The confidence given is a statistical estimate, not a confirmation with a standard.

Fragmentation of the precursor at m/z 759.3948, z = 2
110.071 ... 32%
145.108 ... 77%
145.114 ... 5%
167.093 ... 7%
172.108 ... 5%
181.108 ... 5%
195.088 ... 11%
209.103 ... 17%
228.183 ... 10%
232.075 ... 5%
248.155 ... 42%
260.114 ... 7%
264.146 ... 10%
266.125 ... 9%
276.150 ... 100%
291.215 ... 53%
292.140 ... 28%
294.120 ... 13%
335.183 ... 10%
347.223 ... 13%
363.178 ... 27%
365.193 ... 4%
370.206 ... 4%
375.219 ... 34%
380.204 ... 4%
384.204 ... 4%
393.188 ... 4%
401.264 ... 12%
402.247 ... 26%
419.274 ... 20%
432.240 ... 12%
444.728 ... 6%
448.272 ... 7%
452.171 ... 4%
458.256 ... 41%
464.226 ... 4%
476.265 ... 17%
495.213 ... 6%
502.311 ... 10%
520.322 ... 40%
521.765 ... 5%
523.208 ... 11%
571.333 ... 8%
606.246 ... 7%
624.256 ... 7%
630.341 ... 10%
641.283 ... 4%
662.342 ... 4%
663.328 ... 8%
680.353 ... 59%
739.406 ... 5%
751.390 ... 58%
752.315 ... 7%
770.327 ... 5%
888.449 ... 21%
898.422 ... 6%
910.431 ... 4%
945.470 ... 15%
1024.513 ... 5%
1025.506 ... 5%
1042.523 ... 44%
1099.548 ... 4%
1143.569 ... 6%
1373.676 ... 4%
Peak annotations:
imm(H): 110.07
tag ion: 145.11
int. GH-CO: 167.09
int. HA-CO: 181.11
int. GH: 195.09
int. HA: 209.10
int. AC[+57.0215]: 232.08
a1: 248.16
int. GHA: 266.13
b1: 276.15
y1: 291.22
int. PGH: 292.14
a2: 347.22
int. PGHA: 363.18
b2: 375.22
b6^2: 384.20
int. TPGH: 393.19
y2-H2O: 401.26
y2-NH3: 402.25
y2: 419.27
y6^2: 444.73
a3: 448.27
b3-H2O: 458.26
b3: 476.27
y3-H2O: 502.31
y3: 520.32
y8^2: 521.77
int. PGHAC[+57.0215]: 523.21
int. PGHAC[+57.0215]T: 624.26
b5: 630.34
y4-H2O: 662.34
y4-NH3: 663.33
y4: 680.35
y5: 751.39
y6: 888.45
y7: 945.47
y8-H2O: 1024.51
y8-NH3: 1025.51
y8: 1042.52
y9: 1143.57
Best hit: [+144.1021]-MVTPGHAC[+57.0215]TQK[+144.1021]
Assignment confidence: almost certain
Formula: C58[13C]6H108N18[15N]2O18S2 | Calculated monoisotopic mass: 1516.7734 Da | Error: +1.1 ppm | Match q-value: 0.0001 | Residues the ladder does not order: none

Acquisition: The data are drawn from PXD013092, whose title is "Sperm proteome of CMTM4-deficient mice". Sample organism: Mus musculus. The sample: material: sperm; itraq mix: Cmtm4 knockout and wild type. The sample was digested using trypsin. MS/MS acquired on Q Exactive.